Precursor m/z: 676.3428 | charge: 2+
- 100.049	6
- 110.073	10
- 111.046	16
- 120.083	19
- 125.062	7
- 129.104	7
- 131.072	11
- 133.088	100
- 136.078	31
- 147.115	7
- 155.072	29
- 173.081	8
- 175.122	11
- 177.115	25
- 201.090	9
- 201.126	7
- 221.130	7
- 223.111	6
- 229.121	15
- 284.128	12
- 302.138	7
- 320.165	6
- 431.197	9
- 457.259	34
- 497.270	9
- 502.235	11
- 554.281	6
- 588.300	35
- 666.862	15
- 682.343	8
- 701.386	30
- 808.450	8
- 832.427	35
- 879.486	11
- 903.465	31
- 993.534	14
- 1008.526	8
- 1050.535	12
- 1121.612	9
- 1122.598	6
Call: EATFAMIMPANR
Estimated probability: 90%
Next best: none found
Calculated monoisotopic mass: 1350.6424 Da
Order not shown by the fragments: E1-A2, P9-N11
Fragment annotation:
y1: 175.12
y4: 457.26
y5: 588.30
y6: 701.39
y7: 832.43
y8: 903.47
y9: 1050.54
b2: 201.09
b3: 302.14
b3-H2O: 284.13
b4-H2O: 431.20
b5-H2O: 502.24
ATF internal: 320.17
imm(F): 120.08

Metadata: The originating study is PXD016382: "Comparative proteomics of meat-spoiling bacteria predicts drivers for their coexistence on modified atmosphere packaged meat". Sample conditions: material: bacterial cells; medium: meat simulation medium; time: exponential growth phase. The protease here was trypsin. Acquired on Q Exactive HF-X with HCD.